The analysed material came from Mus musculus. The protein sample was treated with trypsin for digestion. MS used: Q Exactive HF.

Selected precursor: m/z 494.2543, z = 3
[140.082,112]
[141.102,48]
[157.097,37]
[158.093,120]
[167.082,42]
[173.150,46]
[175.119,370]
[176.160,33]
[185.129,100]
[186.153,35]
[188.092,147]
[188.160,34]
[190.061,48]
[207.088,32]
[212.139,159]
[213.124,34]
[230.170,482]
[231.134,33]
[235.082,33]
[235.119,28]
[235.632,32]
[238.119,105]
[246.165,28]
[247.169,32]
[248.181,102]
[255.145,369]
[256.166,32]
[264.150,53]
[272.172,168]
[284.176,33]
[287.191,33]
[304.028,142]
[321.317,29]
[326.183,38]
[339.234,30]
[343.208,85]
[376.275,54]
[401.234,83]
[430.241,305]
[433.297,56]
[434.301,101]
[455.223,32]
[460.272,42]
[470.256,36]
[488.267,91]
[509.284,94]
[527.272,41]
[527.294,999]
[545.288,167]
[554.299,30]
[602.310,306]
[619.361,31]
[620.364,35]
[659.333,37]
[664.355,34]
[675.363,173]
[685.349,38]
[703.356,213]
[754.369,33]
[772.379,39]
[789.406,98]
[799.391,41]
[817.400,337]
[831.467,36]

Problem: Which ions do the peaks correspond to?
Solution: y1-NH3 = 158.093 | y1 = 175.119 | tag ion = 230.170 | internal-HP = 235.119 | y2-NH3 = 255.145 | y5²⁺ = 264.150 | y2 = 272.172 | b1 = 287.191 | y3-NH3 = 326.183 | y3 = 343.208 | b3 = 401.234 | y4 = 430.241 | a4 = 460.272 | b4-H2O = 470.256 | b4 = 488.267 | y5-H2O = 509.284 | b5-H2O = 527.272 | y5 = 527.294 | b5 = 545.288 | b6 = 602.310 | y6 = 664.355 | a7 = 675.363 | b7-H2O = 685.349 | b7 = 703.356 | a8 = 789.406 | b8-H2O = 799.391 | b8 = 817.400

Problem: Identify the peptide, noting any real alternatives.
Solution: (+229.16)-GGGSGGTNHPSAPR
Confidence: confident, 99%
Alternatives: none

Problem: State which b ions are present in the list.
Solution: b1, b3, b4, b5, b6, b7 and b8.

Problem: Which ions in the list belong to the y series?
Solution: y1, y2, y3, y4, y5 and y6.

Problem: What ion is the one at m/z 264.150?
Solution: The peak at m/z 264.150 is the ion y5²⁺, which here means the last 5 residues (PSAPR), charge 2+.